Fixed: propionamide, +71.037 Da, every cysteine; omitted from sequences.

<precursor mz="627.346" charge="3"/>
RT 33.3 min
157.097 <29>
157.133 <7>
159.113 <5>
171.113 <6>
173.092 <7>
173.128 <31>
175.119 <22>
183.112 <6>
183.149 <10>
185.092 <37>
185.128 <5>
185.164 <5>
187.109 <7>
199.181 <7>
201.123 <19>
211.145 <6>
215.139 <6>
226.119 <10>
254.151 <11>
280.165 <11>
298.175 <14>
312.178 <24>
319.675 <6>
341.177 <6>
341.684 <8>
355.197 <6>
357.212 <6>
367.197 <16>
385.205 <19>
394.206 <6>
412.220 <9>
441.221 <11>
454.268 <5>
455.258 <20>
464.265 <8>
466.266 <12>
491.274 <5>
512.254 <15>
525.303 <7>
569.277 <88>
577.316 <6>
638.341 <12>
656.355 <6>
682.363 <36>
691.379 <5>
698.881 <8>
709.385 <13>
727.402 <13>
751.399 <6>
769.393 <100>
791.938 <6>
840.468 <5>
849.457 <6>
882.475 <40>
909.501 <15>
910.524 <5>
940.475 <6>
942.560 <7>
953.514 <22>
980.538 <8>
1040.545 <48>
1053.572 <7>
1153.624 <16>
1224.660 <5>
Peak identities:
ion	m/z
y1	175.119
y2	312.178
y3	441.221
y4	512.254
y5	569.277
y6	682.363
y6++	341.684
y7	769.393
y8	882.475
y9	953.514
y10	1040.545
y11	1153.624
y11++	577.316
y12	1224.660
y14++	698.881
y16++	791.938
b2	185.092
b3	298.175
b4	385.205
b7	656.355
b8	727.402
b9	840.468
y7-H2O	751.399
b3-H2O	280.165
b4-H2O	367.197
b5-H2O	466.266
b7-H2O	638.341
b8-H2O	709.385
b10-H2O	909.501
b11-H2O	980.538
a2	157.097
a4	357.212
int. AL-CO	157.133
int. SV-CO	159.113
int. VA	171.113
int. AT	173.092
int. LS-CO	173.128
int. LS-H2O	183.112
int. PL-CO	183.149
int. AL	185.128
int. SV	187.109
int. LS	201.123
int. PL	211.145
Peptide call: SPLSVATALSALSLGAEHR [confident, 98%]
Backbone bonds with an ion: 16 of 18
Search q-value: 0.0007
Protein match: Pigment epithelium-derived factor (Serpinf1, P97298)
Species: Mus musculus
Order not fixed by the main ion series: S1-P2, A6-T7

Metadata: The sample under study is from Mus musculus. Experimental condition: strain: C2C12A2 myoblast subclone; material: small extracellular vesicles (exosomes) from culture supernatant; extract: ultracentrifugation exosome pellet, SDS-PAGE in-gel trypsin digest. Enzymatic digestion was performed using trypsin. Fragment spectra were generated by HCD and measured on Orbitrap Exploris 240.